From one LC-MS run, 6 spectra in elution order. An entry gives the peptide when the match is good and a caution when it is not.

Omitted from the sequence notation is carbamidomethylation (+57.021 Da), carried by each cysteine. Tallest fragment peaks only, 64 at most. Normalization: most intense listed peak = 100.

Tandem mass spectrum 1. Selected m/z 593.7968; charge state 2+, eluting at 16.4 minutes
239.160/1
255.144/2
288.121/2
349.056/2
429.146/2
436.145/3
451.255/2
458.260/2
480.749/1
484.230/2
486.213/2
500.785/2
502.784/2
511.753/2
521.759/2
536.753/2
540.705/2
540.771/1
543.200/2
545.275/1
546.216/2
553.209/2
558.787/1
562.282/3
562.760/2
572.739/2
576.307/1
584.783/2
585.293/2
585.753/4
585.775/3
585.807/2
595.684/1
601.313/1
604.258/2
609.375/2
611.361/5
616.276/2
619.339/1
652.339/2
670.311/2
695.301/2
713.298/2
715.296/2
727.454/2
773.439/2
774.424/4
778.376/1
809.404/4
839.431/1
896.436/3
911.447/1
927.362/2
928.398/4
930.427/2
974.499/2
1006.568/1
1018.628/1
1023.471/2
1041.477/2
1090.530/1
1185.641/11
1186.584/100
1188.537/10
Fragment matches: y5 at 611.361; y6 +Y at 774.424; y8 +AE at 974.499; y9++ +D at 545.275; b6 at 713.298; y9-NH3++ at 536.753; parent-H2O++ at 584.783; parent-NH3++ at 585.293; parent at 1186.584
Likeliest peptide: PDAEYHSIVR (leaning)

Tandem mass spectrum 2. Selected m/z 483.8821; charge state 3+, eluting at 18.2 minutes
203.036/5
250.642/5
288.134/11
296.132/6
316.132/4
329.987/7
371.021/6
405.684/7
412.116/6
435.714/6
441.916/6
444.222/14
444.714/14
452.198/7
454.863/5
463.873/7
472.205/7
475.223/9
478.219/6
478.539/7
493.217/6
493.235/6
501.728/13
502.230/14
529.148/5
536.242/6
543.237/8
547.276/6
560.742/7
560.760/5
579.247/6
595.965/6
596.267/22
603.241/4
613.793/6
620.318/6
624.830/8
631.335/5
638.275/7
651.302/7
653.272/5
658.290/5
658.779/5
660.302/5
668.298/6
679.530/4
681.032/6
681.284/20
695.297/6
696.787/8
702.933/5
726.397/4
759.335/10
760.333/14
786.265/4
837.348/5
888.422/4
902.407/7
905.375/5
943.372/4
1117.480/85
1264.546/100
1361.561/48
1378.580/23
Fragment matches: y4 at 596.267; y5 +Y at 759.335; y6++ +K at 444.222; y7++ +D at 501.728; y8 +N[Deamidated] at 1117.480; y9 +F at 1264.546; y10 +N at 1378.580; y4-NH3 at 579.247; y7-NH3++ at 493.217; y10-NH3 at 1361.561; y10-NH3++ at 681.284; b3-NH3 at 316.132; b7-NH3 at 837.348; y7++ 13C at 502.230
Likeliest peptide: ANFN[Deamidated]DKYEEYR (fairly confident); alternatively AN[Deamidated]FNDKYEEYR (doubtful)
Stretches of unproven order: E8-R11

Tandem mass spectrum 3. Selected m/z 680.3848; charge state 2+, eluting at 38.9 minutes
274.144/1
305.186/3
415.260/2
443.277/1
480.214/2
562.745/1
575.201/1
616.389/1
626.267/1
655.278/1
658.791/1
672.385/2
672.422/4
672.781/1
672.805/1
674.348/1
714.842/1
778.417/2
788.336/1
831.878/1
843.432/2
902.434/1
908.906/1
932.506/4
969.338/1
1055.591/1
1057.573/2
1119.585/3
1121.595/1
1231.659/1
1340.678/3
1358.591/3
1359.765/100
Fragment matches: y3 +TGK at 305.186; y10 at 932.506; y12 +IW at 1231.659; b8 at 843.432; b10 +LV at 1055.591; parent at 1359.765
Likeliest peptide: KIWGSN[Deamidated]GVLVTGK (tentative)

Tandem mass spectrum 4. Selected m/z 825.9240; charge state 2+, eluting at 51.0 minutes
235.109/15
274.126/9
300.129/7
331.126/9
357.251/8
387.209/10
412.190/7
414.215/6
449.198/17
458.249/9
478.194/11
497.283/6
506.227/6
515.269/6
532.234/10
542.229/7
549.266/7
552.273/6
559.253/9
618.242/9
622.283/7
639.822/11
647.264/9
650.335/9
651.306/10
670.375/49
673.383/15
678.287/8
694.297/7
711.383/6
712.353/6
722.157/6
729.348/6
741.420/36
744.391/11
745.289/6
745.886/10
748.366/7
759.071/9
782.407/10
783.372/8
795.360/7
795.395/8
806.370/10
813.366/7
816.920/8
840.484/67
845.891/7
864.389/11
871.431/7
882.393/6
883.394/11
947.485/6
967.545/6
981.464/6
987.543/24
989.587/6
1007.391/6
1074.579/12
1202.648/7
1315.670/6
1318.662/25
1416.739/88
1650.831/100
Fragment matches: y3 +PLK at 357.251; y6 +PDT at 670.375; y7 +A at 741.420; y8 +V at 840.484; y9 +F at 987.543; y10 +S at 1074.579; y12 +GA at 1202.648; y14 +VN[Deamidated] at 1416.739; y15++ +A at 744.391; b2 +YA at 235.109; b4 +VN[Deamidated] at 449.198; b5 +G at 506.227; b10 at 981.464; y13-H2O++ at 650.335; b6-H2O at 559.253; b7-NH3 at 647.264; parent-H2O++ at 816.920; parent at 1650.831; N[Deamidated]GAS internal at 331.126
Likeliest peptide: YAVN[Deamidated]GASFVAPDTPLK (confident)
Stretches of unproven order: V3-N4, P11-T13, P14-K16

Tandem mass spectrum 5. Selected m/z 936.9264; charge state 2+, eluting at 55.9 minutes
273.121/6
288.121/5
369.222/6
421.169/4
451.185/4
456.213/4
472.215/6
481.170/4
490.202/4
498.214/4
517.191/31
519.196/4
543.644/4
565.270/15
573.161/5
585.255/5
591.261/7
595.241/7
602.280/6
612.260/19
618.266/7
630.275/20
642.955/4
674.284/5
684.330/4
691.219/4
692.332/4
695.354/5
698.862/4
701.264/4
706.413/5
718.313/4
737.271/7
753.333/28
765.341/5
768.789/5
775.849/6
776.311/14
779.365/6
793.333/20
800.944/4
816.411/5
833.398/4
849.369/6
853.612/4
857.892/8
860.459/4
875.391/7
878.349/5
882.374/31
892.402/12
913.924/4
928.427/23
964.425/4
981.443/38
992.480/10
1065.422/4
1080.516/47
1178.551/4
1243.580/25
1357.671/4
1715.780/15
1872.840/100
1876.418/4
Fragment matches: y4 at 565.270; y6 +GM at 753.333; y7 +E at 882.374; y8 +V at 981.443; y9 +V at 1080.516; y10 +Y at 1243.580; y14++ at 857.892; b3 +SAE at 288.121; b5 +NN[Deamidated] at 517.191; b6 +L at 630.275; b7 +Y at 793.333; b8 +V at 892.402; y2-NH3 at 273.121; y8-NH3 at 964.425; y14-NH3++ at 849.369; b6-H2O at 612.260; b7-NH3 at 776.311; b8-NH3 at 875.391; a6 at 602.280; a7 at 765.341; parent-NH3++ at 928.427; parent at 1872.840
Likeliest peptide: SAENN[Deamidated]LYVVEGMQFDR (leaning); alternatively SAEN[Deamidated]NLYVVEGMQFDR (doubtful)

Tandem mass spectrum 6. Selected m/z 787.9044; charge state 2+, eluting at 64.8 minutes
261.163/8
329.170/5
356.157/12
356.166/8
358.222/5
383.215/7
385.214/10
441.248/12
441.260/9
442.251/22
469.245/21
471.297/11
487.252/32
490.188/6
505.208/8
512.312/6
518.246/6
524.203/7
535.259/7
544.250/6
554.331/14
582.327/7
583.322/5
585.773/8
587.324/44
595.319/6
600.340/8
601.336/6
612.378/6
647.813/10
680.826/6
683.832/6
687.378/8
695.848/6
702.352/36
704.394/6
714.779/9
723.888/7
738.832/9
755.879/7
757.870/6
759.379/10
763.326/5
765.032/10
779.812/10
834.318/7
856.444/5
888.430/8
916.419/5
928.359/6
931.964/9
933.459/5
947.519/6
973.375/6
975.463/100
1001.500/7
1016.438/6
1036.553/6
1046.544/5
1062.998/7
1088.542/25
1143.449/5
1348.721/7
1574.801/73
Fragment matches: y5 at 587.324; y6 +N[Deamidated] at 702.352; y7 +W at 888.430; y8 +S at 975.463; y9 +I at 1088.542; y11 +FL at 1348.721; b4 at 487.252; b5 +I at 600.340; b6 +S at 687.378; b3-H2O at 356.157; b4-H2O at 469.245; b5-H2O at 582.327; parent at 1574.801; PFLI internal at 471.297
Likeliest peptide: EPFLISWN[Deamidated]GVQQR (confident)
Stretches of unproven order: E1-P2, F3-L4, G9-R13

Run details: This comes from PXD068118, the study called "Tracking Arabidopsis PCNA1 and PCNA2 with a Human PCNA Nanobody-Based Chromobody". Sample from Arabidopsis thaliana. Buds cross-linked with formaldehyde, nuclear extract sonicated, RFP-Trap magnetic agarose immunoprecipitation, Laemmli elution, methanol precipitation, DTT/iodoacetamide, trypsin digestion; nanoElute 2 with Aurora 25 cm C18 column, 70-min gradient, timsTOF Pro 2 DDA. Sample conditions: material: flower buds; genotype: pPCNA1-PCNA1-TagRFP expressing; treatment: pull-down with RFP-Trap; extract: formaldehyde cross-linked RFP-Trap immunoprecipitate. Digest: trypsin. The instrument in this experiment was timsTOF Pro 2.